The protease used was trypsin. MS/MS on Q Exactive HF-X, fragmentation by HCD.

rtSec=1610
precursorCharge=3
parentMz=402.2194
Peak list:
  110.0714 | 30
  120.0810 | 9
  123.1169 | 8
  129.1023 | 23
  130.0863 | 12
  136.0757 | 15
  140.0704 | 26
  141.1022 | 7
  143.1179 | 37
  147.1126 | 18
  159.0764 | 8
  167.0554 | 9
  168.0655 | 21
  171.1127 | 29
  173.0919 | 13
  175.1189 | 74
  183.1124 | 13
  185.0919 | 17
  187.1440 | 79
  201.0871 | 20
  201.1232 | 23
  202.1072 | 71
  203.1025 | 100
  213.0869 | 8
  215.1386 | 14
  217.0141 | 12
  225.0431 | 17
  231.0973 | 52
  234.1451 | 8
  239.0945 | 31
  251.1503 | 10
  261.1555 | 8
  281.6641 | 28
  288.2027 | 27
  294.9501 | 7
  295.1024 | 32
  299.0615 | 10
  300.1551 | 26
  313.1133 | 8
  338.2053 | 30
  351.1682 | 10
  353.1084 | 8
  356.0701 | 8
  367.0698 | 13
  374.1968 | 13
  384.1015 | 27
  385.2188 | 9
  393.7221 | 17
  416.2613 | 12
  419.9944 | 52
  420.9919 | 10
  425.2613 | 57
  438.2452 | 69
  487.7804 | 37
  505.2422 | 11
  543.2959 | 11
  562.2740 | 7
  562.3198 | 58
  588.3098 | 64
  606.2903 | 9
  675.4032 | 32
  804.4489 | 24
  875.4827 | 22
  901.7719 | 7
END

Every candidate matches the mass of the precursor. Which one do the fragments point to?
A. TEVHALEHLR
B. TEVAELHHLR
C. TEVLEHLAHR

Candidate B.

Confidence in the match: 99%
Fragment annotation:
- 175.1189: y1
- 288.2027: y2
- 425.2613: y3
- 562.3198: y4
- 281.6641: y4 2+
- 675.4032: y5
- 338.2053: y5 2+
- 804.4489: y6
- 875.4827: y7
- 438.2452: y7 2+
- 487.7804: y8 2+
- 231.0973: b2
- 393.7221: y6-H2O 2+
- 543.2959: y9-H2O 2+
- 213.0869: b2-H2O
- 203.1025: a2
- 143.1179: internal VA-CO
- 171.1127: internal VA
- 173.0919: internal AE-CO
- 201.0871: internal AE
- 251.1503: internal LH
- 300.1551: internal EVA
- 110.0714: immonium H